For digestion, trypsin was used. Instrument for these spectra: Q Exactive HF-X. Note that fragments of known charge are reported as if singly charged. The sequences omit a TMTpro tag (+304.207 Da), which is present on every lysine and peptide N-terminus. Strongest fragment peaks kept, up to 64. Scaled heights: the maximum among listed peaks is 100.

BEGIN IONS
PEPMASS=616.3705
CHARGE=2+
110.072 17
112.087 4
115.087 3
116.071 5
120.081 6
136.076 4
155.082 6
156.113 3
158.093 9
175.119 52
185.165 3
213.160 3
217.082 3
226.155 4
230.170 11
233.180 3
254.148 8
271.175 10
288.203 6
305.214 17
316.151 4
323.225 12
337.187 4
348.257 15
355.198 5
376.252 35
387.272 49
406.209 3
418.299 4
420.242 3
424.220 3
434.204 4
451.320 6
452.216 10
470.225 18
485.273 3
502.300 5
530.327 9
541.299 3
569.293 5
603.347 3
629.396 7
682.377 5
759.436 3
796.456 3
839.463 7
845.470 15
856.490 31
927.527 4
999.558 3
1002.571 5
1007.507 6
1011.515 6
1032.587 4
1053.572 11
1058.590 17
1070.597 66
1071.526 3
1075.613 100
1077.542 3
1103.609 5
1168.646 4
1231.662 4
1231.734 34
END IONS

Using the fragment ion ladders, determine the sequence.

From precursor m/z 616.3705 and charge 2+, the neutral mass comes to 1230.726 Da.

In the y series, reading runs from the C-terminus and begins at water plus a proton (19.018):
y1 175.119: +156.101 = R
y2 288.203: +113.084 = L/I
y3 387.272: +99.069 = V
y4 502.300: +115.028 = D
y5 603.347: +101.047 = T
y? 759.436: +156.089 = possibly R, or G + V (order not shown)
y? 856.490: +97.054 = P
From the end of the y ladder to the whole peptide (MH+): 375.24 = A with the terminal +304.21

The b ladder begins at 1.007 (a proton) and is read from the N-terminus:
b1 376.252: +375.245 = A with the terminal +304.21
b3 530.327: +154.075 = possibly G + P (order not shown)
b4 629.396: +99.069 = V
b6 845.470: +216.074 = possibly C + L/I, or D + T, or E + S (order not shown)
From: last b ion; to: whole peptide (MH+ - H2O); difference: 368.25 = a gap, left open

Given the precursor mass, the b ion at 530.327 and the y ion at 759.436 break bonds that are 57.02 apart: G

Matched peptide: APGVTDVLR. Calculated mass: 1230.726 Da. The ladders do not distinguish L from I.

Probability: 99%
Fragment assignments: imm. R-NH3 (112.087), y1-NH3 (158.093), y1 (175.119), PGV internal (254.148), y2-NH3 (271.175), y2 (288.203), cleaved tag (305.214), VTD internal (316.151), a1 (348.257), PGVT internal (355.198), b1 (376.252), y3 (387.272), PGVTD internal (470.225), y4-NH3 (485.273), y4 (502.300), b3 (530.327), PGVTDV internal (569.293), y5 (603.347), b4 (629.396), y7 (759.436), y8-NH3 (839.463), b6 (845.470), y8 (856.490), p (1231.734)